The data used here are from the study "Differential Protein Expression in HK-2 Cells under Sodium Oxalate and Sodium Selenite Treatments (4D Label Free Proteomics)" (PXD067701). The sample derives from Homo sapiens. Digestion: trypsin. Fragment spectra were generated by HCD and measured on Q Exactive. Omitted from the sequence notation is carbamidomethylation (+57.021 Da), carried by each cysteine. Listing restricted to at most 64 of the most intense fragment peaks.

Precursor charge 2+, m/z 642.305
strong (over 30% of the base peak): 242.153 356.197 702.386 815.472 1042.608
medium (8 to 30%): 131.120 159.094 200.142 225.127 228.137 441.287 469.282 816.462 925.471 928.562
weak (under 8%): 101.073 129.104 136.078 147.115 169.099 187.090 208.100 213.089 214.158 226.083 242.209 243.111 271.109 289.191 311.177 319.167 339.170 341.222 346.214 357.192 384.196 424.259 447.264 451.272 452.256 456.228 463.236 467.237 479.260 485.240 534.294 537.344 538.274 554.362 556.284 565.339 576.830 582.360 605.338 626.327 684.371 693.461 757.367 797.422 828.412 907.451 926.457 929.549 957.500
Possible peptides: {"DGWPAMGIHGDK": "90%"}
Mods: none
Chemical formula: C56H82N16O17S
Monoisotopic mass: 1282.5765 Da
Bond coverage: 8 of 11
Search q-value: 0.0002
Protein's organism: Homo sapiens
Precursor neutral mass: 1282.595 Da
Ion assignments: 129.10: y1-H2O; 147.12: y1; 159.09: imm(W); 319.17: y3; 456.23: y4; 463.24: y9(2+); 556.28: y10(2+); 626.33: y6; 757.37: y7; 828.41: y8; 907.45: y9-H2O; 925.47: y9